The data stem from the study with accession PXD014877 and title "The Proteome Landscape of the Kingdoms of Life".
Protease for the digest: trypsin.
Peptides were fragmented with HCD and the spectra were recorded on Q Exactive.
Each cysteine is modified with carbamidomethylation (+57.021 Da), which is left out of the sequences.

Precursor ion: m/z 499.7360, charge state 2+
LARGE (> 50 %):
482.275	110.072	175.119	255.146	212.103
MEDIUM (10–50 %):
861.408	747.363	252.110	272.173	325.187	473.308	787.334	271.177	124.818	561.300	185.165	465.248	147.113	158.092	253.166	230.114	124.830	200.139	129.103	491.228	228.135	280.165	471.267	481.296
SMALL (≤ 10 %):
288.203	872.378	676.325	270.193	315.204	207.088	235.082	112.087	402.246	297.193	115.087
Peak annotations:
imm(H) 110.072
imm(R-NH3) 112.087
y1-NH3 158.092
y1 175.119
b2-NH3 235.082
b2 252.110
parent-NH3++ 491.228
y5 561.300
y6 676.325
y7 747.363
y8 861.408
Call: HNADGSIER, tentative, 55% / HNADALSDR, doubtful, 35%